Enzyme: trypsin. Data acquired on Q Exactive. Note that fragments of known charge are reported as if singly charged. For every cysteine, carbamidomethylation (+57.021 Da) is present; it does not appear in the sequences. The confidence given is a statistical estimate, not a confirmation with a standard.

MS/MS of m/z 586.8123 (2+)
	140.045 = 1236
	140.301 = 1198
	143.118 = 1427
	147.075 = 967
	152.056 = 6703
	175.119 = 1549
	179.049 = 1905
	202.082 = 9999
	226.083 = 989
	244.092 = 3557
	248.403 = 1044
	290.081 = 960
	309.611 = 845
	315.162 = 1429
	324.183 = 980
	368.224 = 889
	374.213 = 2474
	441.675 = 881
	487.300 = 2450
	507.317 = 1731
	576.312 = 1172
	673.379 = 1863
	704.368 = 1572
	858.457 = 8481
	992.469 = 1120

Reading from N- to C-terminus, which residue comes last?
R (arginine).

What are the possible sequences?
- SNLGQWIAQR (very high)

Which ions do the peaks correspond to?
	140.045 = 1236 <unassigned>
	140.301 = 1198 <unassigned>
	143.118 = 1427 <unassigned>
	147.075 = 967 <unassigned>
	152.056 = 6703 <unassigned>
	175.119 = 1549 <y1>
	179.049 = 1905 <unassigned>
	202.082 = 9999 <b2>
	226.083 = 989 <unassigned>
	244.092 = 3557 <unassigned>
	248.403 = 1044 <unassigned>
	290.081 = 960 <unassigned>
	309.611 = 845 <unassigned>
	315.162 = 1429 <b3>
	324.183 = 980 <unassigned>
	368.224 = 889 <unassigned>
	374.213 = 2474 <y3>
	441.675 = 881 <unassigned>
	487.300 = 2450 <y4>
	507.317 = 1731 <unassigned>
	576.312 = 1172 <unassigned>
	673.379 = 1863 <y5>
	704.368 = 1572 <unassigned>
	858.457 = 8481 <y7>
	992.469 = 1120 <unassigned>